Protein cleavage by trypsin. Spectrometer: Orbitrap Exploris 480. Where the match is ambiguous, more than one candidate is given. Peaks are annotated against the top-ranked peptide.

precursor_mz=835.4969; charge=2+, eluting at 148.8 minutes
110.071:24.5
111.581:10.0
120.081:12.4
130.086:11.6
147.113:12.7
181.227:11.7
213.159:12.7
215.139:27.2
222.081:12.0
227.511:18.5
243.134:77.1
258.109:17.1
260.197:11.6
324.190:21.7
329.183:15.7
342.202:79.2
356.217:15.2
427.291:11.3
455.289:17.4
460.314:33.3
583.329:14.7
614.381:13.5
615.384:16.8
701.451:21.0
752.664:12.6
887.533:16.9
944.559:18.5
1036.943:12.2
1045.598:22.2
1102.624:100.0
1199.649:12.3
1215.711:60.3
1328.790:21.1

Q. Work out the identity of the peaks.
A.
y1 147.113
y2 260.197
y4 460.314
y7 701.451
y8 887.533
y9 944.559
y10 1045.598
y11 1102.624
y12 1215.711
y13 1328.790
b2 243.134
b3 342.202
b4 455.289
y1-NH3 130.086
b3-H2O 324.190
a2 215.139
a4 427.291
LV internal 213.159
LGTG internal 329.183

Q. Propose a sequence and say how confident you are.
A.
1. ELVILGTGWGAISLLK 0.99

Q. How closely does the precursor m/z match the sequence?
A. The calculated m/z comes out at 835.4980, for an error of -1.3 ppm.

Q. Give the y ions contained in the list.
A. y1, y2, y4, y7, y8, y9, y10, y11, y12 and y13.